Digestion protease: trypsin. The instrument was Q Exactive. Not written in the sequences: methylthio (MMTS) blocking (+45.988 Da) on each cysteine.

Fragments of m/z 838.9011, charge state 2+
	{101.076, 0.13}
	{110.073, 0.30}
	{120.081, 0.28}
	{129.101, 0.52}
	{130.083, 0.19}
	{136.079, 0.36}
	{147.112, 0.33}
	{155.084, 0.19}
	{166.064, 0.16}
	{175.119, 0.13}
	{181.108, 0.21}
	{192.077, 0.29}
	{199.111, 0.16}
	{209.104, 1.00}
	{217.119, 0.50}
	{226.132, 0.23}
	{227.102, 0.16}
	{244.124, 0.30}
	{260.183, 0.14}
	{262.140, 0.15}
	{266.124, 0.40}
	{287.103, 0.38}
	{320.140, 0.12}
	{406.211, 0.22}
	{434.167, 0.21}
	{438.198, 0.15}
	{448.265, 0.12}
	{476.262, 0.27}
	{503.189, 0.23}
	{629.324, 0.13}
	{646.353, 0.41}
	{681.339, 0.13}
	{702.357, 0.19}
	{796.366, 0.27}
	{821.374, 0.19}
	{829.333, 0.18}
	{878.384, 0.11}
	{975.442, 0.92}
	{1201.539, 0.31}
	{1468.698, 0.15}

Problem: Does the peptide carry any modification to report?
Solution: No modifications to list.

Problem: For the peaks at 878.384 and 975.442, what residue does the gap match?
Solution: The gap is 97.058, which matches proline (P), residue mass 97.053.

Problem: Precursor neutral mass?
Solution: 1675.788 Da, obtained as 2 × (m/z − 1.00728).

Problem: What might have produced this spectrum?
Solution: AHGPLPEPPQDEFDK
Est. probability: 0.99

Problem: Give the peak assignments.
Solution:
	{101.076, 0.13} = unassigned
	{110.073, 0.30} = immonium H
	{120.081, 0.28} = immonium F
	{129.101, 0.52} = y1-H2O
	{130.083, 0.19} = unassigned
	{136.079, 0.36} = unassigned
	{147.112, 0.33} = y1
	{155.084, 0.19} = unassigned
	{166.064, 0.16} = unassigned
	{175.119, 0.13} = unassigned
	{181.108, 0.21} = a2
	{192.077, 0.29} = unassigned
	{199.111, 0.16} = unassigned
	{209.104, 1.00} = b2
	{217.119, 0.50} = unassigned
	{226.132, 0.23} = unassigned
	{227.102, 0.16} = internal PE
	{244.124, 0.30} = unassigned
	{260.183, 0.14} = unassigned
	{262.140, 0.15} = y2
	{266.124, 0.40} = b3
	{287.103, 0.38} = unassigned
	{320.140, 0.12} = unassigned
	{406.211, 0.22} = unassigned
	{434.167, 0.21} = unassigned
	{438.198, 0.15} = internal PPQD
	{448.265, 0.12} = a5
	{476.262, 0.27} = b5
	{503.189, 0.23} = unassigned
	{629.324, 0.13} = unassigned
	{646.353, 0.41} = unassigned
	{681.339, 0.13} = unassigned
	{702.357, 0.19} = b7
	{796.366, 0.27} = unassigned
	{821.374, 0.19} = unassigned
	{829.333, 0.18} = unassigned
	{878.384, 0.11} = y7
	{975.442, 0.92} = y8
	{1201.539, 0.31} = y10
	{1468.698, 0.15} = y13

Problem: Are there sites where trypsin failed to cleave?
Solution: No missed sites.

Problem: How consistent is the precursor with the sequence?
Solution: The calculated m/z is 838.8994, so the error is +2.1 ppm.